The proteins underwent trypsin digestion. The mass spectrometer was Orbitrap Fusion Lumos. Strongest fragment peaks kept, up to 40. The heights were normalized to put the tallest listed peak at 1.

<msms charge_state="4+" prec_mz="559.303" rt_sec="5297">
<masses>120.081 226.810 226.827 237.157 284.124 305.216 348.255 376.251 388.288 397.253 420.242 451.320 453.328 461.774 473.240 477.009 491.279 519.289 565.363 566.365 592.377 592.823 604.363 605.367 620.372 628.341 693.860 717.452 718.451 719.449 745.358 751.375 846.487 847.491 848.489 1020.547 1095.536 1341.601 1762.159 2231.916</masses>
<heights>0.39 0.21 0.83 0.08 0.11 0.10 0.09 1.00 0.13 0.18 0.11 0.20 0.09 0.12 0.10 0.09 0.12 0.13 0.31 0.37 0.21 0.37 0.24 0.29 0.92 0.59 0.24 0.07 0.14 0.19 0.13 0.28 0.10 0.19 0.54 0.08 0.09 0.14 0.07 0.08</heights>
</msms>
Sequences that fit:
1) [+304.2071]-APFLDMAFDEWRK[+304.2071]	99%
Modifications: a TMTpro tag on the N-terminus and a TMTpro tag on K13
Elemental formula: C92[13C]14H158N20[15N]4O26S
Bond coverage: 10 of 12
Measured neutral mass: 2233.183 Da
Peaks accounted for:
y(1) +K[+304.2071]	451.320
y(3)^2 +WR	397.253
y(4)^2 +E	461.774
y(5)^2 +D	519.289
y(6)^2 +F	592.823
y(7)^2 +A	628.341
y(8)^2 +M	693.860
y(9)^2 +D	751.375
b(1) +[+304.2071]-A	376.251
b(3) +PF	620.372
b(5) +LD	848.489
y(5)-NH3	1020.547
a(1)	348.255
a(3)	592.377
int(PFLD)	473.240
immonium F	120.081
cleaved tag	305.216